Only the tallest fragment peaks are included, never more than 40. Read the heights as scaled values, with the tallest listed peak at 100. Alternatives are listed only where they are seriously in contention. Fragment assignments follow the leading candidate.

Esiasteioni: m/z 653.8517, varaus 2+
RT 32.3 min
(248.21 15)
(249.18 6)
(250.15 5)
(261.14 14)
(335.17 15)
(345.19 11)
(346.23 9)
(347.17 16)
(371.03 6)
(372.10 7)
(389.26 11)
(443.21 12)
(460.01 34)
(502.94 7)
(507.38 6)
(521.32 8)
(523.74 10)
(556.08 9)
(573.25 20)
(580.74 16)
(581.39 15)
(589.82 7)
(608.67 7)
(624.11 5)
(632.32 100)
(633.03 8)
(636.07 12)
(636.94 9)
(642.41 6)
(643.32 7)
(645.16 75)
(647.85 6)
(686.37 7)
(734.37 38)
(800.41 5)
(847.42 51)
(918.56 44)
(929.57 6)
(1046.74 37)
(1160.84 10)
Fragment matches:
mz,ion
261.14,y2
389.26,y3
573.25,y5
800.41,y7
507.38,b3
734.37,b5
847.42,b6
918.56,b7
1046.74,b8
523.74,b8++
1160.84,b9
580.74,b9++
443.21,y4-NH3
460.01,y4 or b7++
645.16,precursor-H2O++
Sequences that fit: {"(tmt)-GGYGK(ac)LAQNQ": 0.99}
Formula: C54[13C]4H92N15[15N]O18; Matched intensity: 55%; Cleavages seen: 6 of 9; Protein: Nuclear cap-binding protein subunit 2 (NCBP2, P52298); Location: 147-156; Species: Homo sapiens; Residues the ladder does not order: G1-Y3, G4-K5

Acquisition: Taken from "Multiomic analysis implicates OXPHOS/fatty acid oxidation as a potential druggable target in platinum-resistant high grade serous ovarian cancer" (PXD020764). Species sampled: Homo sapiens. Sample conditions: material: cells; health: high grade serous ovarian cancer; extract: acetyl-lysine peptide enrichment (acetylome); multiplexed conditions: cell line pairs (platinum-sensitive and resistant), carboplatin 8 h, 24 h or vehicle, plus bridge channel. Proteolytic enzyme: trypsin. Acquisition: CID on Orbitrap Fusion. Fragment m/z values are accurate only to about 0.5.